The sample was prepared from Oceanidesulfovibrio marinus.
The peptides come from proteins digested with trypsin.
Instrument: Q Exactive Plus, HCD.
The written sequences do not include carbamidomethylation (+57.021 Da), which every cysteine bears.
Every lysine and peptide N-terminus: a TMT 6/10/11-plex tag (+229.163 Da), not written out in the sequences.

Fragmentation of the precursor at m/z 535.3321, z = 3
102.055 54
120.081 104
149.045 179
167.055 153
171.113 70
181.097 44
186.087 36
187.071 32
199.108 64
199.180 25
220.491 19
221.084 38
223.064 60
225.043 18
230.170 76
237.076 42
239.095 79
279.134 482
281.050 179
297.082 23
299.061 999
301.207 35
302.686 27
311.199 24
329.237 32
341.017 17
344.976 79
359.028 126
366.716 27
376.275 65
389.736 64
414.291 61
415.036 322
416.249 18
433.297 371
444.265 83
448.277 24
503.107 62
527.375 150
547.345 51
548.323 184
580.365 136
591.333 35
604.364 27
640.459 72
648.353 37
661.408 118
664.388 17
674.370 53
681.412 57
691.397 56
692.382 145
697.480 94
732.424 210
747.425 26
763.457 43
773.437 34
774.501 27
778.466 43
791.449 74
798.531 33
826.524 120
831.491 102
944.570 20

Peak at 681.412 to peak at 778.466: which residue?
Subtraction gives 97.054, which matches the residue mass of proline (P) (97.053).

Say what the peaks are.
y1 = 376.28; y2 = 433.30; y3 = 580.37; y4 = 681.41; y5 = 778.47; y5++ = 389.74; b1 = 301.21; b2 = 414.29; b3 = 527.38; b4 = 640.46; b5 = 697.48; b6 = 826.52; y4-NH3 = 664.39; a6 = 798.53; imm(E) = 102.06; imm(F) = 120.08; intact tag = 230.17

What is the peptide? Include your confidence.
ALLIGEPTFGK 0.99

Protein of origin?
S41 family peptidase (E8L03_06145, A0ABX6NFZ7), residues 302 to 312 (shared; other genes: 1).

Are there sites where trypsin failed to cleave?
No site was missed.